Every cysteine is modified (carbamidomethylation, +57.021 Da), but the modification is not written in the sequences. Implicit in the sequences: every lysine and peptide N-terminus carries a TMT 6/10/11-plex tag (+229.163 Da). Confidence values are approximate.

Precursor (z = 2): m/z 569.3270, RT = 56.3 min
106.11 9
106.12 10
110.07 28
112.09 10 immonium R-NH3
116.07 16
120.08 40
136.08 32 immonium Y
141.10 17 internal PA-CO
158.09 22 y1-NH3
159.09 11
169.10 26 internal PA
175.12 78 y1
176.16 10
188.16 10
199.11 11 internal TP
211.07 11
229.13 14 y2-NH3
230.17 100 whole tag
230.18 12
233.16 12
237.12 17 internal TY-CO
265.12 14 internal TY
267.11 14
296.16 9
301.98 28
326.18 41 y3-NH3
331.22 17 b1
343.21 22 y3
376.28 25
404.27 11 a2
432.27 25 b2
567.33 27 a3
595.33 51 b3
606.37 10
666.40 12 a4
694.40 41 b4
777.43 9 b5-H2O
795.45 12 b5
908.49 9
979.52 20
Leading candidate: TTYVTPAR
Confidence: 99%
PTMs: only the fixed ones | Molecular formula: C48[13C]4H85N12[15N]O15 | Calculated monoisotopic mass: 1136.6393 Da | Cleavages seen: 6 of 7 | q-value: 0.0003 | Protein's organism: Drosophila melanogaster

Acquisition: The biological source of the sample is Drosophila melanogaster. Experimental condition: material: whole embryos; time: 3-5 h after egg laying (post-MZT); extract: iPOND streptavidin pull-down of EdU-labelled nascent chromatin; multiplexed conditions: EdU pulse and thymidine chase replicates. Digestion: trypsin. Ion dissociation was performed by HCD.